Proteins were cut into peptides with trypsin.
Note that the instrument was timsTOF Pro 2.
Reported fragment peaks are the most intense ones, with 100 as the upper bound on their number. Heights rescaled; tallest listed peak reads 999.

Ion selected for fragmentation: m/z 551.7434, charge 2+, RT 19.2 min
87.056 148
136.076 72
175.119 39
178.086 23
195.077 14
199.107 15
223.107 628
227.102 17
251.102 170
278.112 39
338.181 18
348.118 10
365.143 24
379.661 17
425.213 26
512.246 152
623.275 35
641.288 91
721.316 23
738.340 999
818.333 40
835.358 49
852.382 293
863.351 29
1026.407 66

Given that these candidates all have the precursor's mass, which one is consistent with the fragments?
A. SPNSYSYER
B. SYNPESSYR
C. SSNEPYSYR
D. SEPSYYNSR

Choose B, SYNPESSYR. How many b and y ions does each candidate match? 1 for A, 9 for B, 3 for C and 1 for D.

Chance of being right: 0.99
Ion assignments: 87.056 [imm. N], 136.076 [imm. Y], 175.119 [y1], 199.107 [internal-PE-CO], 223.107 [a2], 227.102 [internal-PE], 251.102 [b2], 278.112 [internal-YN], 338.181 [y2], 348.118 [b3-NH3], 365.143 [b3], 425.213 [y3], 512.246 [y4], 623.275 [y5-H2O], 641.288 [y5], 721.316 [y6-NH3], 738.340 [y6], 835.358 [y7-NH3], 852.382 [y7]